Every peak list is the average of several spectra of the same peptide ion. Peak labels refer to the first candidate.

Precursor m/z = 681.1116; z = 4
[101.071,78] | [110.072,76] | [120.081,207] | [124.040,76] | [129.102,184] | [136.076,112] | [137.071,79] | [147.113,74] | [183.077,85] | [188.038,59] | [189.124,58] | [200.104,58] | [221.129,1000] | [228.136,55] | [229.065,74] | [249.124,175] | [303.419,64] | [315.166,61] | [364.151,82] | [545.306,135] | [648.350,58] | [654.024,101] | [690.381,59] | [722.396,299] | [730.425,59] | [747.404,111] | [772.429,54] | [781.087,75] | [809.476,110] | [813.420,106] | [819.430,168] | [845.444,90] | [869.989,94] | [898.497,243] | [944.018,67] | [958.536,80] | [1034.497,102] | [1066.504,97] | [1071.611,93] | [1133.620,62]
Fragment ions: 147.113 y1, 690.381 y6, 722.396 y14(2+), 200.104 b2, 1066.504 b10, 129.102 y1-H2O, 183.077 b2-NH3, 315.166 int. DAK, 101.071 immonium Q, 120.081 immonium F, 136.076 immonium Y
Sequence: AQGYKPSGYNIVPTAGLDAKPFVAEK - 0.60

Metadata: Taxonomy: Escherichia coli. Tandem mass spectra were obtained by HCD.